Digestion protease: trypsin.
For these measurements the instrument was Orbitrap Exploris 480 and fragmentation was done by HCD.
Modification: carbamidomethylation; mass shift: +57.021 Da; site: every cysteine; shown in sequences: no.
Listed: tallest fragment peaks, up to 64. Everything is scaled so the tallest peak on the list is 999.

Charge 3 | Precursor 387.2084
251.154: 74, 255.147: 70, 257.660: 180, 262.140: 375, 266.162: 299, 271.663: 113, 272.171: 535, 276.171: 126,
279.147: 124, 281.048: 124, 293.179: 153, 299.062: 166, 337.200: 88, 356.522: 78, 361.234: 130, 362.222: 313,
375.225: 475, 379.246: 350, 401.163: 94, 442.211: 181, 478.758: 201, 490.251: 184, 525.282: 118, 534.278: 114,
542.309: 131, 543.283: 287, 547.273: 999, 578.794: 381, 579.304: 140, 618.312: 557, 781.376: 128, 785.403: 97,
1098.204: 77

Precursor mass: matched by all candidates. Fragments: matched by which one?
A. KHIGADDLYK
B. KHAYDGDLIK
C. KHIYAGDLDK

It is C, KHIYAGDLDK.

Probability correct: 0.99
Identified fragments: 262.140 -> y2, 266.162 -> b2, 271.663 -> b4^2, 361.234 -> b3-18, 362.222 -> b3-17, 375.225 -> y3, 379.246 -> b3, 490.251 -> y4, 525.282 -> b4-17, 542.309 -> b4, 547.273 -> y5, 618.312 -> y6, 781.376 -> y7, 785.403 -> b7